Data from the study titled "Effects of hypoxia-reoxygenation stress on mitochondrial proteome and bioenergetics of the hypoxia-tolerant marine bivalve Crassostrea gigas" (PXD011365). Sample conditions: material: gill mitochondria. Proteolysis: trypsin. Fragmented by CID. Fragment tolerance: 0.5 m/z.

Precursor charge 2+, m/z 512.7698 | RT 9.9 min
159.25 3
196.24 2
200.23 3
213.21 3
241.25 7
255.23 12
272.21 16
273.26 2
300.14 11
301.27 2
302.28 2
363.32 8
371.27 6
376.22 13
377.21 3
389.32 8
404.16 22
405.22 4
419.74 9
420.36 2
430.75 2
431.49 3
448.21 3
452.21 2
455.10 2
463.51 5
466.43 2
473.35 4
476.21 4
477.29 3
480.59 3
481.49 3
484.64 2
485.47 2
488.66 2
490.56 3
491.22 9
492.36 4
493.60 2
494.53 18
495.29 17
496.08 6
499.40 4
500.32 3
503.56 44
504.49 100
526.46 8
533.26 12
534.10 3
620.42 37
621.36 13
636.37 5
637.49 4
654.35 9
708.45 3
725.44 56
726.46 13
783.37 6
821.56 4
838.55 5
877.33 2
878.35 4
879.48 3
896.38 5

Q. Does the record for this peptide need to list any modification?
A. None to report.

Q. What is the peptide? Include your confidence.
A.
  WLAQHNAGK (prob. 99%)

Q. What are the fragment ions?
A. 389.32 = y4, 654.35 = y6, 725.44 = y7, 838.55 = y8, 419.74 = y8^2+, 300.14 = b2, 371.27 = b3, 499.40 = b4, 636.37 = b5, 708.45 = y7-NH3, 272.21 = a2, 503.56 = prec-H2O^2+, 726.46 = y7 isotope